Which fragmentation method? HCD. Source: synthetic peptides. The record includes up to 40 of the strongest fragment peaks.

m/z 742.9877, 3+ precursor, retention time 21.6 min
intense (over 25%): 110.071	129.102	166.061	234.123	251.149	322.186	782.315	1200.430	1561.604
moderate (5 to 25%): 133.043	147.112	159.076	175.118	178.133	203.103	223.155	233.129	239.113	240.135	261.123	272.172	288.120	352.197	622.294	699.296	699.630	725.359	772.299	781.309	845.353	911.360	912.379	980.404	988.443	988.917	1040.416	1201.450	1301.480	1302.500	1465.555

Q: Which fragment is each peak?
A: y1 = 175.12; y2 = 322.19; y5 = 622.29; y6 = 782.32; y7 = 911.36; y8 = 1040.42; y9 = 1200.43; y10 = 1301.48; y12 = 1561.60; y12^2+ = 781.31; y13^2+ = 845.35; y16^2+ = 988.92; b2 = 251.15; b3 = 352.20; y12-18^2+ = 772.30; y16-17^2+ = 980.40; a2 = 223.16; int. TG = 159.08; int. PY-28 = 233.13; int. HT = 239.11; int. PY = 261.12; int. TGE = 288.12; immonium H = 110.07; immonium C(cam) = 133.04

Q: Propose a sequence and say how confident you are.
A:
- IHTGEKPYTC[Carbamidomethyl]EEC[Carbamidomethyl]GQDFR - secure

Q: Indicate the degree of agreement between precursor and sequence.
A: The error is -2.6 ppm relative to the theoretical m/z of 742.9896.

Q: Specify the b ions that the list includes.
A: b2 and b3.